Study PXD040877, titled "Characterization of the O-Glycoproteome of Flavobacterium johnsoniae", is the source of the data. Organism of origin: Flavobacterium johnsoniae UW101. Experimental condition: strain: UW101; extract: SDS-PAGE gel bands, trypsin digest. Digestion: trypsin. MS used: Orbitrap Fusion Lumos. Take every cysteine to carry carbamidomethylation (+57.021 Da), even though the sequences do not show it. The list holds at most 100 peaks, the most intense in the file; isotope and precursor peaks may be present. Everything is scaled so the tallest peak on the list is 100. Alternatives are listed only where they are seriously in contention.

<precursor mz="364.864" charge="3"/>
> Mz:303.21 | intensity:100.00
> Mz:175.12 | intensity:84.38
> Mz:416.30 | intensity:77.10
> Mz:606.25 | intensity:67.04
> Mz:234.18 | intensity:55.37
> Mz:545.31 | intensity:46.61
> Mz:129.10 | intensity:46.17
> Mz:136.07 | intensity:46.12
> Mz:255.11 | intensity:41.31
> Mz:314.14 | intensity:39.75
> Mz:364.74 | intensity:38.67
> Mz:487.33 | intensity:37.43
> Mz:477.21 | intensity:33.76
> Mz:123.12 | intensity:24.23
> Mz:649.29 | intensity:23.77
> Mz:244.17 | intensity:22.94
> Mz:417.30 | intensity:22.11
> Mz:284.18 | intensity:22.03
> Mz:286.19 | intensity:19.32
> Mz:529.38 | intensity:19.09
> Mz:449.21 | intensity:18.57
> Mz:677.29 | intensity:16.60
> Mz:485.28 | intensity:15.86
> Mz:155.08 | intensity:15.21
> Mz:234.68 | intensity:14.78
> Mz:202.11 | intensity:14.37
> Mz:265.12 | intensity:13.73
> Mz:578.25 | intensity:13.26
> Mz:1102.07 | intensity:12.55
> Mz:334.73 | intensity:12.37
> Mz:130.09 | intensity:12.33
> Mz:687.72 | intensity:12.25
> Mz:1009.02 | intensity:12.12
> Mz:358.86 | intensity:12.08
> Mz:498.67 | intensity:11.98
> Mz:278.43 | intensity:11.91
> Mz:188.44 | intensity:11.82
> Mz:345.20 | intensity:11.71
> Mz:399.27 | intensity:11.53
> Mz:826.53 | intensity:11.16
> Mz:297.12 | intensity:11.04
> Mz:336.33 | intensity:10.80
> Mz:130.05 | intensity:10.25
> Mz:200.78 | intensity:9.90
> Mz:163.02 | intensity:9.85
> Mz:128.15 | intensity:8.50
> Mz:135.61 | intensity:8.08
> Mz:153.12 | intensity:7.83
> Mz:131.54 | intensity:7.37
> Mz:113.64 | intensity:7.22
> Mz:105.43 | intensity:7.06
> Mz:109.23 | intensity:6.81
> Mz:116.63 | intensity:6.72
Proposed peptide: (ac)-DRYEALKR [fairly high, 85%]
Modifications: acetylation on the N-terminus
Monoisotopic mass: 1091.5724 Da
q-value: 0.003
Protein: RNA helicase (Fjoh_2402, A5FH88)
Protein positions: 228-235
Taxon: Flavobacterium johnsoniae
Observed mass: 1091.570 Da
Order not shown by the fragments: D1-R2
Annotated peaks: y1 175.12 | y2 303.21 | y3 416.30 | y4 487.33 | y4^2 244.17 | b2 314.14 | b3 477.21 | b4 606.25 | b5 677.29 | y2-NH3 286.19 | y3-NH3 399.27 | b2-NH3 297.12 | a1 130.05 | a3 449.21 | a4 578.25 | a5 649.29 | prec-H2O^3 358.86 | Imm-Y 136.07 | y3 13C 417.30